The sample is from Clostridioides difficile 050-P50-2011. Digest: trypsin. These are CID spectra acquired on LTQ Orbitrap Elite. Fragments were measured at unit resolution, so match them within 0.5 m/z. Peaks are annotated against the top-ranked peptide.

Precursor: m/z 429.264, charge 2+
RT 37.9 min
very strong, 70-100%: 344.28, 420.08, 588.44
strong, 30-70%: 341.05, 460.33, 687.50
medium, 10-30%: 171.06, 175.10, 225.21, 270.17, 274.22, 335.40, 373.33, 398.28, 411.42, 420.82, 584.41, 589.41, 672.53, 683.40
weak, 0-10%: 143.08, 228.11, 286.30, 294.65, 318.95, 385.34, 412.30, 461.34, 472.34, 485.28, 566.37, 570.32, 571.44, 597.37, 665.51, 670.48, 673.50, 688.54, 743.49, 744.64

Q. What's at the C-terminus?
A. The residue is arginine (R).

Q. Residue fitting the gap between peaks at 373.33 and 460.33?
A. The observed gap, 87.00, agrees with the residue mass of serine (S), 87.03.

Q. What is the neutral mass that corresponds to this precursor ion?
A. Using (m/z − 1.00728) × 2, the mass is 856.513 Da.

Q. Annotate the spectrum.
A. 175.10 -> y1, 274.22 -> y2, 373.33 -> y3, 460.33 -> y4, 588.44 -> y5, 294.65 -> y5(2+), 687.50 -> y6, 344.28 -> y6(2+), 171.06 -> b2, 270.17 -> b3, 398.28 -> b4, 485.28 -> b5, 584.41 -> b6, 683.40 -> b7, 570.32 -> y5-H2O, 571.44 -> y5-NH3, 670.48 -> y6-NH3, 335.40 -> y6-H2O(2+), 566.37 -> b6-H2O, 665.51 -> b7-H2O, 143.08 -> a2, 420.08 -> p-H2O(2+), 461.34 -> y4 M+1, 589.41 -> y5 M+1, 688.54 -> y6 M+1

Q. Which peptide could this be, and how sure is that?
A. GLVQSVVR [0.99]